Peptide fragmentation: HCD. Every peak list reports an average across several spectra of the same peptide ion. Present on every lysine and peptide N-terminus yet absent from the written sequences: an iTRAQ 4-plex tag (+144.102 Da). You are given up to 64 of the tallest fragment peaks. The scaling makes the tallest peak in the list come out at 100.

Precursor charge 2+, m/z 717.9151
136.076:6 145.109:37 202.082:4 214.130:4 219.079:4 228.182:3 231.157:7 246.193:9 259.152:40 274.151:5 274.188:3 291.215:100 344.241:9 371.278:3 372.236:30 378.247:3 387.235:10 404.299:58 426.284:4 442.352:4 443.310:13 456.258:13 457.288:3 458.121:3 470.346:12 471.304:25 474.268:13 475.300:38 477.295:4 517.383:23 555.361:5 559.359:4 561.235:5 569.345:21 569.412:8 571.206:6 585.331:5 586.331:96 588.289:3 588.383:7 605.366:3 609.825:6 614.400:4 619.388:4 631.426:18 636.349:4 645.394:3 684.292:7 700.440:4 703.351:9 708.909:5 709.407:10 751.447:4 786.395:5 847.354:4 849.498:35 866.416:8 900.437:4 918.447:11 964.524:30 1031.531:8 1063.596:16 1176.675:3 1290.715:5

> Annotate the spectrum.
145.11 (whole tag); 202.08 (internal SN); 219.08 (internal MS); 231.16 (a1); 259.15 (b1); 274.19 (y1-NH3); 291.22 (y1); 344.24 (a2); 372.24 (b2); 404.30 (y2); 443.31 (a3); 471.30 (b3); 517.38 (y3); 586.33 (b4); 614.40 (y4-NH3); 631.43 (y4); 708.91 (precursor-H2O++); 709.41 (precursor-NH3++); 786.40 (b6-H2O); 849.50 (y6); 900.44 (b7-H2O); 918.45 (b7); 964.52 (y7); 1031.53 (b8); 1063.60 (y8); 1176.68 (y9)

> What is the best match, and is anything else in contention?
#1 NIVDMSNLIK - 99%

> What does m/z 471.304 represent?
Ion b3 is the peak at m/z 471.304: the first 3 residues (NIV), charge 1+.

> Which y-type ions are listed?
y1, y2, y3, y4, y6, y7, y8 and y9.

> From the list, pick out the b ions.
b1, b2, b3, b4, b7 and b8.